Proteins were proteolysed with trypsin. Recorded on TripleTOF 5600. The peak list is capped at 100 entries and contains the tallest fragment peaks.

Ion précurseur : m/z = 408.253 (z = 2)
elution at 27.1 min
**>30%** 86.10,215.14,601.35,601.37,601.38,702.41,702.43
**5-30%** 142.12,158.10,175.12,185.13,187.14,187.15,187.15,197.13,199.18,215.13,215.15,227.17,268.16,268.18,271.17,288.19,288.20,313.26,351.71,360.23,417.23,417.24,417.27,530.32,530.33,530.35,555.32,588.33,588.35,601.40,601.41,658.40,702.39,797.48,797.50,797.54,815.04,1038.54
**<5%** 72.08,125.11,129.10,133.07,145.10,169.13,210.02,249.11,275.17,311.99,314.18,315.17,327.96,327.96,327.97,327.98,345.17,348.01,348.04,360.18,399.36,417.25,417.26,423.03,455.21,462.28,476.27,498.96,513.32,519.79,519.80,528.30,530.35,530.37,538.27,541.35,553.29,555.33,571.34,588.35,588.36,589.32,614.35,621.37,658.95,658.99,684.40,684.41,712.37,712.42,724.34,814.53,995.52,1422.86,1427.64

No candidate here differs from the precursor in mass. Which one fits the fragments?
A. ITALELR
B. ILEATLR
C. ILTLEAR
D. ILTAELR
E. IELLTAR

Option A: ITALELR.

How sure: 0.95
Fragment annotation:
86.10  imm L/I
197.13  b2-H2O
215.14  b2
268.16  b3-H2O
288.20  y2
351.71  y6++
417.24  y3
528.30  b5
530.33  y4
601.37  y5
684.40  y6-H2O
702.41  y6